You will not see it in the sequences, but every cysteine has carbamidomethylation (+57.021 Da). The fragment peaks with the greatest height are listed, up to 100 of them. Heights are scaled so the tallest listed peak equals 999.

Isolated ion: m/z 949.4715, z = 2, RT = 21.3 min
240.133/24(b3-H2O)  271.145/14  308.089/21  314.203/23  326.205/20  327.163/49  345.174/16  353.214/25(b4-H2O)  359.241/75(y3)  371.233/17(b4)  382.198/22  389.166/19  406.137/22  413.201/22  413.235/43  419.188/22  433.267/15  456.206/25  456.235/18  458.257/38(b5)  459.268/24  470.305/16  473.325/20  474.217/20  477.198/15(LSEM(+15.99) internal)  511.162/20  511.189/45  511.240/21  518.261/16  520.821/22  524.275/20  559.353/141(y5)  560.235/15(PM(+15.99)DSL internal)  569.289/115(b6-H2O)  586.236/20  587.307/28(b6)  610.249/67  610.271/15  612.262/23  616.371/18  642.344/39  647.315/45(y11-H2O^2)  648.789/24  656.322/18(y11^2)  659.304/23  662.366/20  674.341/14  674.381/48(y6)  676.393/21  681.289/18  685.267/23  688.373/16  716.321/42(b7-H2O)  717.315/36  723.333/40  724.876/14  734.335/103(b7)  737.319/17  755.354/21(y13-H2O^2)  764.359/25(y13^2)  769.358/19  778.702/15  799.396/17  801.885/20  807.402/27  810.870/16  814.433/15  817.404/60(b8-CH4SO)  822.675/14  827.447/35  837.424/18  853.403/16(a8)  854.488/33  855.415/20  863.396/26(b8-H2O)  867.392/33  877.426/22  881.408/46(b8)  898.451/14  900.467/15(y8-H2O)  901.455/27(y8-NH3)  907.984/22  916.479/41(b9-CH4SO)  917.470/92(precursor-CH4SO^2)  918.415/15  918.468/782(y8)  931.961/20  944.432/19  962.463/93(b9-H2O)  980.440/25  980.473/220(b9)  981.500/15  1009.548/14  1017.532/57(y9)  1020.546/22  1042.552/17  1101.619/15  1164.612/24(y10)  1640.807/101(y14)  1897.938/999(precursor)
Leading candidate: GSLLSEM(+15.99)FVPM(+15.99)DSLAIR (99%)
Molecular formula: C82H136N20O27S2 | Error: -2.1 ppm | Explained intensity: 69% | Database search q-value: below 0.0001 | From protein: Ribonuclease T2-like (RNY1, Q02933) | Order taken from the database: G1-L3, P10-M11, S13-L14, A15-R17

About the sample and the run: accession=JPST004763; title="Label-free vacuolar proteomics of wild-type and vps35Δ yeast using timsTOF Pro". The specimen is from Saccharomyces cerevisiae. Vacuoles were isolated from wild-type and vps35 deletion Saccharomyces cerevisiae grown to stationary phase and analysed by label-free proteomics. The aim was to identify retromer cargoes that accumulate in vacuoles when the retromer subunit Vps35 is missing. The sample: strain: BY4741; material: isolated vacuoles; genotype: wild type; time: stationary phase. The peptides come from proteins digested with trypsin. These spectra were measured on timsTOF Pro.